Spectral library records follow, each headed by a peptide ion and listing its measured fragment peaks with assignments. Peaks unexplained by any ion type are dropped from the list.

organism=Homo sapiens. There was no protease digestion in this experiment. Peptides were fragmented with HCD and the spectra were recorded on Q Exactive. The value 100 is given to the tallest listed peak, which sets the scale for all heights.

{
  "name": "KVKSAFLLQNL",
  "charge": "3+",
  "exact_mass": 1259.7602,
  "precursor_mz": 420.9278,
  "ms2": [[132.10, 44, "y1"], [199.18, 12, "int(LL-CO)"], [227.18, 6, "int(LL)"], [228.17, 8, "b2"], [229.12, 15, "y2-NH3"], [233.16, 13, "int(FL-CO)"], [242.15, 14, "int(LQ)"], [243.11, 9, "int(QN)"], [246.14, 10, "y2"], [261.16, 10, "int(FL)"], [306.14, 7, "int(SAF)"], [331.20, 11, "b6++"], [356.26, 6, "b3"], [378.74, 5, "b7-H2O++"], [379.23, 6, "b7-NH3++"], [387.75, 53, "b7++"], [419.23, 5, "int(SAFL)"], [444.29, 24, "b8++"], [508.32, 11, "b9++"], [514.33, 5, "b5"], [556.83, 6, "b10-NH3++"], [661.40, 27, "b6"], [746.49, 5, "a7"], [757.46, 10, "b7-NH3"], [774.49, 100, "b7"], [887.57, 23, "b8"], [1015.62, 5, "b9"]]
}
Assignment confidence: very strong, 99%